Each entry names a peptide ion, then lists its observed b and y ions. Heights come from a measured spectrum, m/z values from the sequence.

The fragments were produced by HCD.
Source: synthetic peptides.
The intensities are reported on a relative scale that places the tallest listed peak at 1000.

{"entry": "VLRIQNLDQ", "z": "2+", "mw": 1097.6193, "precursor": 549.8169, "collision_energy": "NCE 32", "productMz": [952.557, 886.474, 837.531, 724.446, 610.404, 489.230, 369.261, 362.727, 262.103, 147.076], "relInt": [830, 120, 260, 540, 320, 60, 150, 70, 470, 1000], "assignment": ["b8", "y7", "b7", "b6", "b5", "y4", "b3", "b6²⁺", "y2", "y1"]}

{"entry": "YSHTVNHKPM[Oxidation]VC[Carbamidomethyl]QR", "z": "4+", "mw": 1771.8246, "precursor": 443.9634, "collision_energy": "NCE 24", "productMz": [806.365, 702.321, 693.342, 642.819, 606.285, 593.284, 588.278, 562.277, 537.261, 536.263, 508.250, 490.892, 489.209, 484.241, 467.733, 463.208, 462.564, 428.882, 420.193, 403.686, 395.859, 388.162, 357.844, 351.664, 303.178, 294.642, 251.103, 232.108, 175.119], "relInt": [120, 10, 120, 50, 10, 190, 20, 40, 1000, 150, 490, 10, 40, 10, 140, 110, 100, 30, 20, 130, 50, 30, 100, 20, 50, 20, 90, 10, 20], "assignment": ["y6", "b6", "y11²⁺", "y10²⁺", "b10²⁺", "y9²⁺", "b5", "y4", "y13³⁺", "y8²⁺", "y12³⁺", "b12³⁺", "b4", "b8²⁺", "y7²⁺", "y3", "y11³⁺", "y10³⁺", "b7²⁺", "y6²⁺", "y9³⁺", "b3", "y8³⁺", "b6²⁺", "y2", "b5²⁺", "b2", "y3²⁺", "y1"]}

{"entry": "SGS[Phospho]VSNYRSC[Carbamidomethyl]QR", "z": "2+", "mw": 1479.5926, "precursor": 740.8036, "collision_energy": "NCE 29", "productMz": [668.777, 585.278, 550.240, 535.743, 492.227, 463.208, 435.206, 303.178, 175.119], "relInt": [140, 1000, 300, 720, 160, 50, 140, 80, 290], "assignment": ["y10²⁺", "y9²⁺", "y4", "y8²⁺", "y7²⁺", "y3", "y6²⁺", "y2", "y1"]}

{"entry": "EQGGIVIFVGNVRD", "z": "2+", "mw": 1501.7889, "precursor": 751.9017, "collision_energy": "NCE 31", "productMz": [1245.695, 1188.674, 1131.652, 1018.568, 919.500, 806.416, 697.388, 659.347, 584.304, 560.279, 503.257, 485.235, 389.214, 372.151, 315.130, 290.146, 258.108], "relInt": [340, 70, 70, 850, 970, 1000, 20, 340, 80, 560, 50, 110, 40, 120, 30, 60, 180], "assignment": ["y12", "y11", "y10", "y9", "y8", "y7", "b7", "y6", "b6", "y5", "y4", "b5", "y3", "b4", "b3", "y2", "b2"]}

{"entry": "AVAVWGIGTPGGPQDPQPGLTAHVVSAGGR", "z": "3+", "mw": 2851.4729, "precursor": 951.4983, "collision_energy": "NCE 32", "productMz": [1561.808, 1446.781, 1349.728, 1256.638, 1221.670, 1163.621, 1135.088, 1124.617, 1078.546, 1050.035, 999.511, 954.512, 950.985, 922.474, 893.963, 855.472, 853.464, 782.427, 781.408, 754.425, 723.894, 697.403, 645.368, 611.339, 584.319, 546.299, 527.298, 477.759, 447.231, 391.717, 360.199, 341.218, 289.162, 242.150, 232.140, 175.119, 171.113], "relInt": [50, 730, 20, 80, 570, 100, 30, 60, 180, 50, 1000, 140, 60, 120, 120, 50, 110, 190, 60, 40, 250, 90, 140, 380, 190, 220, 170, 30, 240, 20, 60, 260, 70, 660, 20, 60, 280], "assignment": ["y16", "y15", "y14", "y26²⁺", "y13", "b13", "y24²⁺", "y12", "y23²⁺", "y22²⁺", "y21²⁺", "y10", "y20²⁺", "y19²⁺", "y18²⁺", "b9", "y9", "y8", "y16²⁺", "b8", "y15²⁺", "b7", "y7", "y13²⁺", "b6", "y6", "b5", "y10²⁺", "y5", "y8²⁺", "y4", "b4", "y3", "b3", "y2", "y1", "b2"]}

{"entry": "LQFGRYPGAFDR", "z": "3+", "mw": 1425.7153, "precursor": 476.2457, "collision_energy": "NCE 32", "productMz": [825.389, 662.326, 657.323, 593.294, 565.273, 519.759, 508.251, 437.214, 331.666, 290.146, 242.150, 175.119], "relInt": [50, 110, 240, 1000, 60, 160, 20, 30, 20, 10, 130, 190], "assignment": ["y7", "y6", "y11²⁺", "y10²⁺", "y5", "y9²⁺", "y4", "y3", "y6²⁺", "y2", "b2", "y1"]}

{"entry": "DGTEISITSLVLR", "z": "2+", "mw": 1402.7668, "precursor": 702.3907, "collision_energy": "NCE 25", "productMz": [1130.678, 1116.578, 1001.635, 888.551, 817.394, 801.519, 716.346, 688.435, 603.262, 587.388, 565.843, 516.230, 500.355, 403.146, 387.271, 288.203, 274.103, 175.119], "relInt": [100, 30, 270, 1000, 20, 280, 50, 530, 70, 170, 20, 110, 90, 260, 100, 90, 80, 60], "assignment": ["y10", "b11", "y9", "y8", "b8", "y7", "b7", "y6", "b6", "y5", "y10²⁺", "b5", "y4", "b4", "y3", "y2", "b3", "y1"]}

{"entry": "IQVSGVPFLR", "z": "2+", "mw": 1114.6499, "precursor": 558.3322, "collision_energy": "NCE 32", "productMz": [1002.573, 874.515, 775.446, 688.414, 631.393, 532.324, 341.218, 242.150, 175.119], "relInt": [30, 1000, 600, 150, 30, 250, 50, 540, 40], "assignment": ["y9", "y8", "y7", "y6", "y5", "y4", "b3", "b2", "y1"]}